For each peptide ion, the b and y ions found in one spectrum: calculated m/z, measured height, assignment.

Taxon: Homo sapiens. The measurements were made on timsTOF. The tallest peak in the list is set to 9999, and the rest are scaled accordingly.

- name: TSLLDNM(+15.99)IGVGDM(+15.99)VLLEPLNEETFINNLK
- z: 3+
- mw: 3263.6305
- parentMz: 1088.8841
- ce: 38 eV
260.197=7704 y2
302.171=6591 b3
415.255=6664 b4
488.283=8442 y4
530.282=7406 b5
601.367=9999 y5
644.325=4148 b6
716.378=5405 y12++
748.435=7406 y6
780.899=7851 y13++
791.360=4074 b7
893.983=7480 y15++
904.444=4221 b8
961.466=4443 b9
978.525=3703 y8
1060.534=1852 b10
1103.059=1777 y19++
1107.568=4221 y9
1181.104=7778 y21++
1232.583=4074 b12
1431.748=1629 y12
1478.687=2593 b14
1560.790=3852 y13

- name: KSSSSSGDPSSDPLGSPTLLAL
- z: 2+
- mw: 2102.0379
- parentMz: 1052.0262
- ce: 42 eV
390.198=6059 b4
429.307=2968 y4
564.262=4304 b6
627.408=6181 y6
714.440=5820 y7
736.311=9999 b8
771.461=1455 y8
920.396=7636 b10
981.598=4909 y10
1007.428=3635 b11
1122.455=2849 b12
1332.591=4182 b14
1367.742=3999 y14
1476.645=1817 b16
1674.745=2788 b18

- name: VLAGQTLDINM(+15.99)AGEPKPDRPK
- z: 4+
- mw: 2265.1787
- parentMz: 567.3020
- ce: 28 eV
400.267=4450 y3
419.251=7572 y7++
469.277=4336 b5
512.283=5605 y9++
570.325=5200 b6
612.346=5200 y5
621.319=8149 y11++
678.340=4624 y12++
734.882=5258 y13++
792.396=9999 y14++
798.436=5258 b8
837.494=4218 y7
848.938=3064 y15++
899.462=4045 y16++
911.520=2600 b9
1023.558=2832 y9

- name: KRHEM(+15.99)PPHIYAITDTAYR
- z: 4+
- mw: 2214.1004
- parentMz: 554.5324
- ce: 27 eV
510.267=7529 y4
515.256=8315 b8++
625.294=7079 y5
653.330=8090 b10++
688.848=9999 b11++
726.342=7978 y6
839.426=7753 y7
910.463=8090 y8